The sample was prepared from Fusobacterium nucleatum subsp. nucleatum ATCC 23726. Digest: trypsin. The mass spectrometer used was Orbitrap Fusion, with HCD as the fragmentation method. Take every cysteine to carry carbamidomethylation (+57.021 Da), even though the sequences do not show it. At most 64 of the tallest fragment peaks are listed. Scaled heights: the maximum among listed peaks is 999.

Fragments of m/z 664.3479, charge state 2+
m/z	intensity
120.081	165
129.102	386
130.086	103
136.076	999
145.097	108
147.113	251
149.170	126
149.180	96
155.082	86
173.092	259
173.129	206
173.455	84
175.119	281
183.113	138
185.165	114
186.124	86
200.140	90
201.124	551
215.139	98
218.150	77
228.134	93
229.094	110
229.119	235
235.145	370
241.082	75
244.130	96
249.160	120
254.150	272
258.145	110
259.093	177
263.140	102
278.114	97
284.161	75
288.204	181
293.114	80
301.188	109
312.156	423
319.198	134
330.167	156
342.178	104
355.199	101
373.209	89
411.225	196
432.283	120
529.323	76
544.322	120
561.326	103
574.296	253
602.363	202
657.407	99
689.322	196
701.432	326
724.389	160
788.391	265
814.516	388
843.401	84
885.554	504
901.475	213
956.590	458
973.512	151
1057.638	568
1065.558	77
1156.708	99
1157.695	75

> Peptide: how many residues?
Number of residues: 11.

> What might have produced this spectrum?
  VYNNLYELTAK (almost certain, 99%)

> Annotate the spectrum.
y1-18 at 129.102; y1-17 at 130.086; Imm-Y at 136.076; y1 at 147.113; y2-18 at 200.140; y2-17 at 201.124; y2 at 218.150; a2 at 235.145; b2 at 263.140; y3-18 at 301.188; y3 at 319.198; internal NNL at 342.178; y4 at 432.283; y5 at 561.326; y6 at 724.389; y9 at 1065.558

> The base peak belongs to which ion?
mz=136.076; ion=Imm-Y; description=the immonium ion of tyrosine